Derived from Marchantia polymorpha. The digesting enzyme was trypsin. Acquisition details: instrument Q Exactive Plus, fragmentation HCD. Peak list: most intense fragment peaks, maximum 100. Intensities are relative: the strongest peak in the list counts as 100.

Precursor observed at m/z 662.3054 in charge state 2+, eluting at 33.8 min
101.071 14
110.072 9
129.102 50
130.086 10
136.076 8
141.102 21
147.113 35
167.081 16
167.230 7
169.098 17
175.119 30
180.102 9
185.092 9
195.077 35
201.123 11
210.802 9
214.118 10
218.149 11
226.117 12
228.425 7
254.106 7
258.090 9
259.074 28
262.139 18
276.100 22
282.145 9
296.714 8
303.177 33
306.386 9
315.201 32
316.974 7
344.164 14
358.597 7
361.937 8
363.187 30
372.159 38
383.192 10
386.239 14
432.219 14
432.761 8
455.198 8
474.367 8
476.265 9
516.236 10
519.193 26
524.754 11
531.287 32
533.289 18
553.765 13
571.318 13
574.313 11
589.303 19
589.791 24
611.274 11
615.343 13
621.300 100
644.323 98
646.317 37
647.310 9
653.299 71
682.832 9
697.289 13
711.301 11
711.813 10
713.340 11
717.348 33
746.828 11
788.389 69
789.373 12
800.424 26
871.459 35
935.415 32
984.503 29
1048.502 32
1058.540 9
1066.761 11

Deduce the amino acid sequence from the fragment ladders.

The neutral mass of the precursor (m/z 662.3054, 2+) is 1322.596 Da.

y-ion series, C-terminus onward, starting at 19.018 (water plus a proton):
y1 175.119: +156.101 = R
y2 303.177: +128.058 = Q
y3 432.219: +129.042 = E
y4 531.287: +99.068 = V
y5 646.317: +115.030 = D
y6 717.348: +71.031 = A
y7 788.389: +71.041 = A
y8 935.415: +147.026 = M(+15.99)
y9 1048.502: +113.087 = L/I
From the end of the y ladder to the whole peptide (MH+): 275.10 = possibly M(+15.99) + Q

So far the sequence reads [275.10]LM[+15.9949]AADVEQR, with masses in place of the unread parts. L is written for L/I.

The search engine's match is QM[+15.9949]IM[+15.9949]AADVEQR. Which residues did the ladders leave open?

The gap of 275.10 is QM[+15.9949], calculated 275.094.
Its calculated mass is 1322.596 Da, and the precursor gives 1322.596.

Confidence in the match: 0.99
Peak annotations: 653.30 = parent-H2O 2+; 788.39 = y7; 372.16 = b3-NH3; 646.32 = y5; 303.18 = y2; 717.35 = y6; 1048.50 = y9; 531.29 = y4; 935.42 = y8; 175.12 = y1; 984.50 = y9-CH4SO; 259.07 = b2-NH3; 519.19 = b4-NH3; 276.10 = b2; 432.22 = y3; 101.07 = a1; 524.75 = y9 2+; 516.24 = y9-NH3 2+; 258.09 = b2-H2O